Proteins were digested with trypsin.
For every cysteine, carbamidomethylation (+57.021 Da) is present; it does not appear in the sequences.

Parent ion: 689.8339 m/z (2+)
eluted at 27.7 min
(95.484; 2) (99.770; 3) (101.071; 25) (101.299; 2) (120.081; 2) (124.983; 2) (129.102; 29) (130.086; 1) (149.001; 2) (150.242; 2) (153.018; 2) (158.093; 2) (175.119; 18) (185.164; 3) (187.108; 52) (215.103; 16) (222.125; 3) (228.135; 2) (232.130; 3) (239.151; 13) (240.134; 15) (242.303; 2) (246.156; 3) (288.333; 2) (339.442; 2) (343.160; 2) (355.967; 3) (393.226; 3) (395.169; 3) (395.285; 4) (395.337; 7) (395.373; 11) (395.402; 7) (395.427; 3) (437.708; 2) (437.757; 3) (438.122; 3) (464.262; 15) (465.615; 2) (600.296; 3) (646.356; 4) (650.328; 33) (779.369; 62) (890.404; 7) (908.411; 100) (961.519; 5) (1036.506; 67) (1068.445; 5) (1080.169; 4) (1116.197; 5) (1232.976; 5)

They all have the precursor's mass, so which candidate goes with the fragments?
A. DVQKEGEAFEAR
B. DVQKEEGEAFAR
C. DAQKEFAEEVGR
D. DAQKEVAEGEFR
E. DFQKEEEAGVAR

Which one? B, DVQKEEGEAFAR.

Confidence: 0.99
Ion assignments:
- Imm-Q, 101.071
- Imm-F, 120.081
- y1-NH3, 158.093
- y1, 175.119
- a2, 187.108
- b2, 215.103
- int. VQ, 228.135
- y2, 246.156
- b3, 343.160
- y3, 393.226
- y4, 464.262
- b5, 600.296
- y6, 650.328
- y7, 779.369
- y8-H2O, 890.404
- y8, 908.411
- y9, 1036.506